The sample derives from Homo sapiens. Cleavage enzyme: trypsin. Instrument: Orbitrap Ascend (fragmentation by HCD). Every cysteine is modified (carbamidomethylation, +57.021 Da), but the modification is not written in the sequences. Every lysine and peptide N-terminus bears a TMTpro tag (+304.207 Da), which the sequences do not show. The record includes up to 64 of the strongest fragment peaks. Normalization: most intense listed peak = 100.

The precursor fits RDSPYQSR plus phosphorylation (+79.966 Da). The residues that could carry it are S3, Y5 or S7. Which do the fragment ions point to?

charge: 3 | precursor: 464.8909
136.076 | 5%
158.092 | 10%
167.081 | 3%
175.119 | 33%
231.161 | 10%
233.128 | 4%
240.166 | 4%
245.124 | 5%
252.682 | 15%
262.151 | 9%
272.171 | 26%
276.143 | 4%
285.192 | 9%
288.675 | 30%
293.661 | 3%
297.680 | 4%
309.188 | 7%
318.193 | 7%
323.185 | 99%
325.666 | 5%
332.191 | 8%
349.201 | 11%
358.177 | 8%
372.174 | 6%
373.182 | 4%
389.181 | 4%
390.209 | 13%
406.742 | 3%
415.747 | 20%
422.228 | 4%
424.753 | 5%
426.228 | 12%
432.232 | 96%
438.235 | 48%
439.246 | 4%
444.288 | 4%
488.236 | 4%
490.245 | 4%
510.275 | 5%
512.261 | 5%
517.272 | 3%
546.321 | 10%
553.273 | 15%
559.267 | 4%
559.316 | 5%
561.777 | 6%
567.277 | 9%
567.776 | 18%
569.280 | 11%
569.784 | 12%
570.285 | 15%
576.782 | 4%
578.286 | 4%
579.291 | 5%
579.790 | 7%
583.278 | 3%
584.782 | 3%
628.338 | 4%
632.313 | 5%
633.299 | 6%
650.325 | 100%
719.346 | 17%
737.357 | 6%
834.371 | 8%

Looking at b3²⁺ at 372.174, y4 at 553.273 and y5 at 650.325, the match is with S3, not with Y5. The fragment evidence, y3 at 390.209, y4 at 553.273 and y5 at 650.325, agrees with S3 but not with S7. The modification sits at S3, so the peptide is RDS[+79.9663]PYQSR.

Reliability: 0.99
What each peak is:
mz,ion
175.119,y1
262.151,y2
390.209,y3
553.273,y4
650.325,y5
325.666,y5²⁺
231.161,b1²⁺
288.675,b2²⁺
372.174,b3²⁺
158.092,y1-NH3
245.124,y2-NH3
373.182,y3-NH3
632.313,y5-H2O
633.299,y5-NH3
719.346,y6-H3PO4
834.371,y7-H3PO4
559.316,b2-NH3
323.185,b3-H3PO4²⁺
517.272,b6-H3PO4²⁺
432.232,precursor-H3PO4³⁺
389.181,int PYQ
136.076,Imm-Y